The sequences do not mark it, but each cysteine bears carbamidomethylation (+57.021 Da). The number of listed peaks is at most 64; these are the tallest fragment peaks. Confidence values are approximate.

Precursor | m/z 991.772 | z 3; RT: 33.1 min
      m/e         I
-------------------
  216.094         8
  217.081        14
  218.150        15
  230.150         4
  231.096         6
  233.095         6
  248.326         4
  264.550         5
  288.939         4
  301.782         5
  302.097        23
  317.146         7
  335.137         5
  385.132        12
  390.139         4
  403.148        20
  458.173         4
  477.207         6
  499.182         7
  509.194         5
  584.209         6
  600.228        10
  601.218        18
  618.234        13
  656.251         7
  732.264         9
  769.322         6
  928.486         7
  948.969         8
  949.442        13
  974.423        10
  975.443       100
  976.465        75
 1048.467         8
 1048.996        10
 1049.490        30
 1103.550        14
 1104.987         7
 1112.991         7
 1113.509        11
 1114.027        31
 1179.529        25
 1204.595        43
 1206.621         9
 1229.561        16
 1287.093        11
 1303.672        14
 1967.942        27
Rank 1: ADDTNTMEEASSSTTEVTKPEESSEVAK
Match confidence: probable
Not ruled out: nothing close
Modified residues: none
Formula: C118H193N31O56S
Protein: Uncharacterized protein (SMACR_00183, A0A8S9A7U9)
Residues: 560-587
Organism: Sordaria macrospora
Observed mass: 2972.294 Da
Order not fixed by the main ion series: A1-D3, N5-T6, M7-E16, K19-P20, E22-V26, A27-K28
Peak assignments: y2 at 218.15, b3 at 302.10, internal TNT at 317.15, b4-H2O at 385.13, b4 at 403.15, b5-H2O at 499.18, b6-H2O at 600.23, b6-NH3 at 601.22, b6 at 618.23, b7-NH3 at 732.26, b20(2+) at 1048.47, y10 at 1103.55, b21(2+) at 1112.99, y11 at 1204.60, y12 at 1303.67

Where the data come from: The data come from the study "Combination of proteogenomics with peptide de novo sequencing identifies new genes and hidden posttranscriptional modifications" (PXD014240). The material is from Sordaria macrospora. Recorded for this sample: strain: R19027 (wild type); genotype: wild type; genome: PRJNA391581; material: mycelium; time: 7 days; medium: BMM liquid medium; method: trypsin digestion, pH 8. For digestion, trypsin was used.